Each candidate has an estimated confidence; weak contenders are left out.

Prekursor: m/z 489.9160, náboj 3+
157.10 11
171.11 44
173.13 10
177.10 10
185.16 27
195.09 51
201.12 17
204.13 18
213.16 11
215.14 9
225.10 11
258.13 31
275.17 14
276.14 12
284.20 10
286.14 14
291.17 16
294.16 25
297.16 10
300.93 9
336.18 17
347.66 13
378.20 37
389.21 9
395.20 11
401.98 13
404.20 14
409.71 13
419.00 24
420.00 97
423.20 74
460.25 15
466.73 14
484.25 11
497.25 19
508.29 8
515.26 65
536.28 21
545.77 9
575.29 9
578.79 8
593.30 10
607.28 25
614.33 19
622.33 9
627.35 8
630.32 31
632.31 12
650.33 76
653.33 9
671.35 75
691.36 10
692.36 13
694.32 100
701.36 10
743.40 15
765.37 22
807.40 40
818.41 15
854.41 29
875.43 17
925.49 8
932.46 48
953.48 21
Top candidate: HGVEIGGFGVHSSGK
Probability correct: 99%
Runners-up: none
Modified residues: none | Elemental formula: C64H98N20O20 | Error: -0.3 ppm | Intensity explained: 60% | Precursor neutral mass: 1466.726 Da | Order not fixed by the main ion series: H1-G2, G14-K15
Labelled peaks:
157.10 11 internal GV
171.11 44 internal IG
173.13 10 ?
177.10 10 ?
185.16 27 ?
195.09 51 b2
201.12 17 ?
204.13 18 y2
213.16 11 ?
215.14 9 ?
225.10 11 internal HS
258.13 31 y5^2
275.17 14 ?
276.14 12 b3-18
284.20 10 ?
286.14 14 internal GVE
291.17 16 y3
294.16 25 b3
297.16 10 b6^2
300.93 9 ?
336.18 17 y7^2
347.66 13 ?
378.20 37 y4
389.21 9 ?
395.20 11 a4
401.98 13 ?
404.20 14 ?
409.71 13 y8^2
419.00 24 ?
420.00 97 ?
423.20 74 b4
460.25 15 ?
466.73 14 y10^2
484.25 11 ?
497.25 19 y5-18
508.29 8 a5
515.26 65 y5
536.28 21 b5
545.77 9 b11^2
575.29 9 b6-18
578.79 8 y12-18^2
593.30 10 b6
607.28 25 ?
614.33 19 y6
622.33 9 a7
627.35 8 ?
630.32 31 ?
632.31 12 b7-18
650.33 76 b7
653.33 9 y7-18
671.35 75 y7
691.36 10 ?
692.36 13 ?
694.32 100 ?
701.36 10 ?
743.40 15 ?
765.37 22 ?
807.40 40 ?
818.41 15 y8
854.41 29 b9
875.43 17 y9
925.49 8 a10
932.46 48 y10
953.48 21 b10

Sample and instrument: Proteome-wide survey of lysine lactylation in the necrotrophic plant pathogen Botrytis cinerea. Mycelial proteins from a pooled set of cultures were digested, lactylated peptides were enriched with a pan anti-lactyllysine antibody and identified by LC-MS/MS; there is no comparison between conditions. The sample: organism: Botrytis cinerea; strain: B05.10; material: mycelium; genotype: wild type; medium: YEPD; extract: anti-lactyllysine enriched tryptic peptides. Protease used: trypsin. Recorded with HCD fragmentation (instrument: Q Exactive HF).